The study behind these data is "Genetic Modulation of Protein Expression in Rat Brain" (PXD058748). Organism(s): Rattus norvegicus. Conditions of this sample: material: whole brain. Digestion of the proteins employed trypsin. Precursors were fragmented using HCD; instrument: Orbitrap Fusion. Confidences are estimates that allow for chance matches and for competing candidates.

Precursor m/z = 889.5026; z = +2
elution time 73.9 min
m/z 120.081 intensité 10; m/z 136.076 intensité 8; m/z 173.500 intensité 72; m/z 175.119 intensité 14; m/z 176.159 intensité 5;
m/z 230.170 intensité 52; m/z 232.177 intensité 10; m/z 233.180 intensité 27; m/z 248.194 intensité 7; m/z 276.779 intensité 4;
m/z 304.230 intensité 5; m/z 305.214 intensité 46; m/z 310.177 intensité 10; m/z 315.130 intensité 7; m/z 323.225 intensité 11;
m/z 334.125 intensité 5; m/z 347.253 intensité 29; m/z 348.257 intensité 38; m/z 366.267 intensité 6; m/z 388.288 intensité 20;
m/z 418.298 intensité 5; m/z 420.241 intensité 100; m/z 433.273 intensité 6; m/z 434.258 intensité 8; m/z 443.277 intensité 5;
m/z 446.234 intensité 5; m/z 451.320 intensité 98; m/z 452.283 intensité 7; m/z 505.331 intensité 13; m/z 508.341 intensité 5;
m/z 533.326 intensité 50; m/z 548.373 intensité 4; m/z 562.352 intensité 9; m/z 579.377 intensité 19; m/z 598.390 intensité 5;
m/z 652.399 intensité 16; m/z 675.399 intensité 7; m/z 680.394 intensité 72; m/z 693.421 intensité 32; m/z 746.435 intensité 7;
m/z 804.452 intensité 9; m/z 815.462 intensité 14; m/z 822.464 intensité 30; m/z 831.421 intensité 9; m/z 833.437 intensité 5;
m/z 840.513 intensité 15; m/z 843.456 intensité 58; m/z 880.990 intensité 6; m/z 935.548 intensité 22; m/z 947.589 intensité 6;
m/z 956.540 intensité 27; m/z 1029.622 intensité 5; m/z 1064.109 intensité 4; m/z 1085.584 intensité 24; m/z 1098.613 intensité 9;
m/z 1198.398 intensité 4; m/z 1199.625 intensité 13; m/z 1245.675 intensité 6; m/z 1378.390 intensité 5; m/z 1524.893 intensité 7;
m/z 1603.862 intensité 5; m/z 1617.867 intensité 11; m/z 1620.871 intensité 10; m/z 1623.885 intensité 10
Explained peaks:
120.081: immonium F
136.076: immonium Y
305.214: cleaved tag
420.241: b1
451.320: y1
505.331: a2
533.326: b2
562.352: y2-NH3
579.377: y2
652.399: a3
680.394: b3
693.421: y3
804.452: y4-H2O
815.462: a4
822.464: y4
843.456: b4
880.990: precursor-NH3++
935.548: y5
956.540: b5
1085.584: b6
1098.613: y6
1199.625: b7
1245.675: y7
Putative peptide: (tmtpro)-DIFYIENQK(tmtpro)
How sure: 99%
Also possible: none found
PTMs: a TMTpro tag on the N-terminus and a TMTpro tag on K9 | Elemental formula: C70[13C]14H130N14[15N]4O23 | Calculated mass: 1776.9907 Da | Mass error: -0.0 ppm | Matched intensity: 59% | Precursor neutral mass: 1776.991 Da | Residues the ladder does not order: none